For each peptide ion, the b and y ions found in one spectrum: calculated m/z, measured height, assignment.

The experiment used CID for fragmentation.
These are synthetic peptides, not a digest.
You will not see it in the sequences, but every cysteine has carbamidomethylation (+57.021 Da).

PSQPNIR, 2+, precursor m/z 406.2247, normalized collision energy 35
	175.1190 41 y1
	185.0921 117 b2
	250.1530 5 y4^2
	288.2030 13 y2
	313.1506 175 b3
	314.1823 37 y5^2
	357.6983 12 y6^2
	402.2459 5 y3
	410.2034 1 b4
	499.2987 999 y4
	524.2463 3 b5
	627.3573 380 y5
	637.3304 15 b6
	714.3893 247 y6

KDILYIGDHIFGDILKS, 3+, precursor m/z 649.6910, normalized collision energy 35
	234.1448 41 y2
	244.1292 26 b2
	288.1736 1 y5^2
	317.1840 3 b5^2
	347.2289 18 y3
	357.2133 23 b3
	390.2185 12 y7^2
	402.2367 2 b7^2
	446.7606 8 y8^2
	459.7502 5 b8^2
	460.3130 88 y4
	470.2973 32 b4
	515.2900 101 y9^2
	528.2797 175 b9^2
	572.8035 22 y10^2
	575.3399 25 y5
	584.8217 132 b10^2
	601.3142 88 y11^2
	632.3614 139 y6
	633.3607 81 b5
	657.8563 21 y12^2
	658.3559 79 b11^2
	686.8666 27 b12^2
	739.3879 97 y13^2
	744.3801 241 b13^2
	746.4447 66 b6
	779.4298 339 y7
	795.9299 93 y14^2
	800.9221 299 b14^2
	803.4662 26 b7
	852.4720 208 y15^2
	857.4642 999 b15^2
	892.5139 104 y8
	909.9855 795 y16^2
	918.4931 102 b8
	921.5117 123 b16^2
	1029.5728 13 y9
	1055.5520 73 b9
	1144.5997 7 y10
	1168.6361 14 b10
	1201.6212 31 y11
	1314.7052 12 y12
	1315.7045 8 b11
	1372.7260 2 b12
	1477.7686 2 y13
	1487.7529 3 b13
	1590.8527 1 y14
	1600.8369 2 b14

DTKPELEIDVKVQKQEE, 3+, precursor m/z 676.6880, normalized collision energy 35
	217.0819 4 b2
	267.1319 1 y4^2
	277.1030 7 y2
	286.1397 1 b5^2
	331.1612 1 y5^2
	342.6818 2 b6^2
	345.1768 6 b3
	380.6954 5 y6^2
	405.1616 14 y3
	407.2031 4 b7^2
	442.2296 2 b4
	444.7429 42 y7^2
	463.7451 8 b8^2
	494.2771 271 y8^2
	521.2586 10 b9^2
	533.2566 51 y4
	551.7906 15 y9^2
	570.7928 9 b10^2
	571.2722 7 b5
	608.3326 56 y10^2
	634.8403 2 b11^2
	661.3151 37 y5
	684.3563 14 b6
	684.3745 14 b12^2
	729.3959 33 y12^2
	748.4037 34 b13^2
	760.3835 94 y6
	793.9172 21 y13^2
	812.4512 48 b14^2
	813.3989 49 b7
	842.4436 999 y14^2
	876.4805 43 b15^2
	888.4785 39 y7
	906.4911 45 y15^2
	926.4829 31 b8
	941.0018 25 b16^2
	957.0150 6 y16^2
	987.5469 27 y8
	1041.5099 111 b9
	1102.5739 18 y9
	1140.5782 28 b10
	1215.6580 8 y10
	1268.6732 5 b11
	1344.7006 2 y11
	1367.7417 2 b12
	1457.7845 1 y12
	1495.8003 1 b13

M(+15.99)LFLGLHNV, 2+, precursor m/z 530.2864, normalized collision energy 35
	232.1292 71 y2
	261.1267 453 b2
	270.1505 14 y5^2
	369.1881 514 y3
	400.2267 26 y7^2
	408.1952 998 b3
	414.7255 28 b7^2
	471.7469 443 b8^2
	482.2722 118 y4
	521.2792 849 b4
	539.2936 766 y5
	578.3007 86 b5
	652.3777 945 y6
	691.3848 280 b6
	799.4461 999 y7
	828.4437 106 b7
	912.5302 38 y8
	942.4866 18 b8

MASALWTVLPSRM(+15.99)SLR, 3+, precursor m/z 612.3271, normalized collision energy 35
	175.1190 13 y1
	188.1212 1 y3^2
	203.0849 38 b2
	288.2030 9 y2
	290.1169 17 b3
	361.1540 20 b4
	375.2350 11 y3
	383.2054 15 y6^2
	431.7318 129 y7^2
	474.2381 65 b5
	488.2738 95 y8^2
	522.2704 10 y4
	537.8080 53 y9^2
	588.3319 281 y10^2
	657.3553 11 b12^2
	660.3174 39 b6
	681.3715 670 y11^2
	730.8730 13 b13^2
	737.9136 286 y12^2
	761.3651 16 b7
	765.4036 8 y6
	773.4321 127 y13^2
	774.3891 44 b14^2
	816.9481 999 y14^2
	830.9311 11 b15^2
	852.4667 320 y15^2
	860.4335 19 b8
	862.4564 4 y7
	973.5176 16 b9
	975.5404 4 y8
	1070.5703 1 b10
	1074.6088 1 y9
	1175.6565 1 y10

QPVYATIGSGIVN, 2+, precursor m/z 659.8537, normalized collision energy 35
	226.1186 10 b2
	232.1292 210 y2
	325.1870 36 b3
	345.2133 17 y3
	402.2347 44 y4
	488.2504 60 b4
	489.2667 60 y5
	546.2882 421 y6
	559.2875 123 b5
	760.4199 106 y8
	773.4192 320 b7
	830.4407 63 b8
	831.4570 68 y9
	917.4727 90 b9
	974.4942 162 b10
	994.5204 64 y10
	1087.5782 999 b11
	1093.5887 15 y11
	1186.6466 207 b12
	1190.6416 3 y12

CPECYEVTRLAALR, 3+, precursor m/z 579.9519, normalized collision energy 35
	175.1190 18 y1
	180.1237 1 y3^2
	258.0907 45 b2
	272.1843 22 y5^2
	288.2030 7 y2
	350.2348 44 y6^2
	359.2401 43 y3
	387.1333 124 b3
	400.7587 119 y7^2
	430.2773 67 y4
	450.2929 441 y8^2
	514.8142 255 y9^2
	543.3613 80 y5
	547.1639 70 b4
	596.3458 342 y10^2
	598.2472 23 b9^2
	654.7892 32 b10^2
	676.3612 757 y11^2
	690.3077 34 b11^2
	699.4624 6 y6
	710.2272 11 b5
	725.8263 22 b12^2
	740.8824 999 y12^2
	782.3683 17 b13^2
	789.4089 376 y13^2
	800.5101 2 y7
	839.2698 34 b6
	899.5785 5 y8
	938.3383 10 b7
	1039.3860 1 b8
	1195.4871 1 b9
	1308.5712 1 b10
	1450.6454 1 b12

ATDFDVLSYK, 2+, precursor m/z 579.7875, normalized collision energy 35
	173.0921 79 b2
	288.1190 87 b3
	305.1840 1 y5^2
	310.1761 83 y2
	397.2082 511 y3
	435.1874 84 b4
	436.2316 17 y7^2
	493.7451 80 y8^2
	510.2922 236 y4
	544.2689 162 y9^2
	550.2144 89 b5
	609.3607 139 y5
	649.2828 125 b6
	724.3876 346 y6
	762.3668 324 b7
	849.3989 50 b8
	871.4560 322 y7
	986.4829 999 y8
	1012.4622 26 b9
	1087.5306 18 y9

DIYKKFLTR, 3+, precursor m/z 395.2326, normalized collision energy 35
	175.1190 83 y1
	195.1290 6 y3^2
	229.1183 42 b2
	268.6632 55 y4^2
	276.1666 67 y2
	332.7107 19 y5^2
	389.2507 390 y3
	396.7581 2 y6^2
	454.7657 9 b7^2
	478.2898 999 y7^2
	505.2895 16 b8^2
	520.2766 3 b4
	534.8318 10 y8^2
	536.3191 67 y4
	648.3715 34 b5
	664.4141 56 y5
	792.5090 1 y6
	795.4399 210 b6
	908.5240 170 b7
	1009.5717 2 b8

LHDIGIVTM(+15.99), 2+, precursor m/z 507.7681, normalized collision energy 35
	166.0532 346 y1
	240.1343 28 b4^2
	251.1503 30 b2
	267.1009 702 y2
	325.1870 3 b6^2
	366.1693 723 y3
	366.1772 723 b3
	374.7213 7 b7^2
	425.2451 58 b8^2
	451.2260 102 y8^2
	479.2534 287 y4
	479.2613 287 b4
	536.2748 79 y5
	536.2827 79 b5
	649.3589 999 y6
	649.3668 999 b6
	748.4352 980 b7
	764.3859 20 y7
	849.4828 415 b8
	901.4448 4 y8

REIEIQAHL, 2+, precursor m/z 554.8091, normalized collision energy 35
	264.6425 1 b4^2
	269.1608 239 y2
	286.1510 14 b2
	291.1739 3 y5^2
	321.1845 17 b5^2
	340.1979 85 y3
	385.2138 45 b6^2
	399.2350 25 b3
	412.2372 7 y7^2
	420.7323 50 b7^2
	468.2565 43 y4
	489.2618 999 b8^2
	528.2776 180 b4
	581.3406 72 y5
	641.3617 143 b5
	710.3832 16 y6
	769.4203 362 b6
	823.4672 55 y7
	840.4574 999 b7
	952.5098 15 y8
	977.5163 15 b8

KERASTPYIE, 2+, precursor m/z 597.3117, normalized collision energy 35
	258.1448 5 b2
	261.1445 88 y2
	337.1850 1 b6^2
	385.7114 6 b7^2
	414.2459 10 b3
	424.2078 7 y3
	467.2431 224 b8^2
	468.7429 7 y8^2
	485.2831 9 b4
	521.2606 118 y4
	523.7851 999 b9^2
	572.3151 13 b5
	622.3083 9 y5
	673.3628 73 b6
	709.3403 3 y6
	770.4155 9 b7
	780.3774 3 y7
	933.4789 151 b8
	936.4785 23 y8
	1046.5629 30 b9
	1065.5211 30 y9

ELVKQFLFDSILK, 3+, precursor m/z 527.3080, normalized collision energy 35
	243.1339 8 b2
	260.1969 13 y2
	288.1736 1 y5^2
	342.2024 6 b3
	361.7078 283 y6^2
	373.2158 16 b6^2
	373.2809 16 y3
	418.2498 85 y7^2
	429.7578 75 b7^2
	460.3130 38 y4
	470.2973 1 b4
	491.7840 23 y8^2
	503.2920 19 b8^2
	555.8134 21 y9^2
	560.8055 4 b9^2
	575.3399 183 y5
	598.3559 4 b5
	604.3215 2 b10^2
	619.8608 157 y10^2
	660.8635 4 b11^2
	669.3950 90 y11^2
	717.4056 8 b12^2
	722.4083 999 y6
	745.4243 19 b6
	835.4924 74 y7
	858.5084 9 b7
	982.5608 1 y8
	1005.5768 1 b8
	1110.6194 1 y9
	1207.6357 2 b10